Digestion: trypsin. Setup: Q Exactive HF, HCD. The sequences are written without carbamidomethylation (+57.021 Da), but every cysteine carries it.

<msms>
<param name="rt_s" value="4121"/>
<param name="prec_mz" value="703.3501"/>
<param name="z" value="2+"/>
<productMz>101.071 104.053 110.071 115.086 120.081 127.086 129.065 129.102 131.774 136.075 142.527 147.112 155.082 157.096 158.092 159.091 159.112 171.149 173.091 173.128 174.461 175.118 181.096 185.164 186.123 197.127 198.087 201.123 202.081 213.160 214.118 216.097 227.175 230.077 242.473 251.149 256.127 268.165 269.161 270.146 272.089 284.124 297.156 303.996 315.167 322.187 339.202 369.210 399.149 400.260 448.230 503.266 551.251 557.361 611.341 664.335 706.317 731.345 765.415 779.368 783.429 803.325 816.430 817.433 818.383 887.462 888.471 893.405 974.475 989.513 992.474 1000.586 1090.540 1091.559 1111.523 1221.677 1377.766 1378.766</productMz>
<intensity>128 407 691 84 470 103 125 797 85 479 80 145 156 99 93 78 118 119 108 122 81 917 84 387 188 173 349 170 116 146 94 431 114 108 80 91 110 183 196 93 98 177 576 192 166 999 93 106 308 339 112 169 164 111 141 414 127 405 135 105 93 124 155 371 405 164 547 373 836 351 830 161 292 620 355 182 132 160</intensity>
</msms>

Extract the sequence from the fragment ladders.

With m/z 703.3501 and charge 2+, the precursor has a neutral mass of 1404.686 Da.

y ions read from the C-terminal end; the starting point is water plus a proton (19.018):
y1 175.118: +156.100 = R
y2 322.187: +147.069 = F
y ion 551.251: +229.064 = perhaps D + N (order unknown)
y ion 664.335: +113.084 = L/I
y ion 779.368: +115.033 = D
y ion 893.405: +114.037 = N
y ion 992.474: +99.069 = V
y ion 1091.559: +99.085 = V
Beyond the last y ion, up to the whole peptide (MH+): 314.13 = perhaps Q + W (order unknown)

Stepping through the b ions from the N-terminus, beginning from a proton (1.007):
b ion 129.065: +128.058 = perhaps Q, or A + G (order unknown)
b ion 216.097: +87.032 = S
b ion 315.167: +99.070 = V

So far the sequence reads <gap 128.058>SVVVNDL<gap 229.064>FR, with masses in place of the unread parts. Read L as L or I.

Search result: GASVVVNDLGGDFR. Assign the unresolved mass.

128.058: GA, 128.059 by calculation
229.064: GGD, 229.070 by calculation
The whole peptide comes to 1404.700 Da, against 1404.686 measured.

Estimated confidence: 99%
Matched peaks: 101.07 (a2) | 120.08 (F immonium) | 129.07 (b2) | 158.09 (y1-17) | 175.12 (y1) | 198.09 (b3-18) | 216.10 (b3) | 230.08 (GGD internal) | 297.16 (b4-18) | 315.17 (b4) | 322.19 (y2) | 551.25 (y5) | 664.34 (y6) | 779.37 (y7) | 893.41 (y8) | 974.48 (y9-18) | 992.47 (y9) | 1091.56 (y10)